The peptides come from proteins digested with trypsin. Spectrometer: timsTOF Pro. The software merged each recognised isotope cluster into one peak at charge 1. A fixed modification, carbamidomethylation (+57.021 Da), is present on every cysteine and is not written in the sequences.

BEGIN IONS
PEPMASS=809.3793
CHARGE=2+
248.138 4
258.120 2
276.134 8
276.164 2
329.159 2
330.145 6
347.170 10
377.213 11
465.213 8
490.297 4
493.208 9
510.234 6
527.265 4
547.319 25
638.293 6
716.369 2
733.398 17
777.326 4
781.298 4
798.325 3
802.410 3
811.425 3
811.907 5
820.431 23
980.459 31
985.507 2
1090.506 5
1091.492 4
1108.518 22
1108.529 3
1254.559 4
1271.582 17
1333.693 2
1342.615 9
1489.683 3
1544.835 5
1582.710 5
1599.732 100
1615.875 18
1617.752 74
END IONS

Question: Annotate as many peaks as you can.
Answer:
276.164  y2 +TR
377.213  y3 +T
490.297  y4 +L
547.319  y5 +G
733.398  y6 +W
820.431  y7 +S
980.459  y8 +C
1108.518  y9 +Q
1271.582  y10 +Y
1489.683  y12 +FA
276.134  b2 +QF
347.170  b3 +A
510.234  b4 +Y
638.293  b5 +Q
798.325  b6 +C
716.369  y6-NH3
1090.506  y9-H2O
1091.492  y9-NH3
1254.559  y10-NH3
258.120  b2-H2O
329.159  b3-H2O
330.145  b3-NH3
493.208  b4-NH3
781.298  b6-NH3
248.138  a2
1617.752  precursor

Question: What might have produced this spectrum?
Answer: QFAYQCSWGLTTR, 99%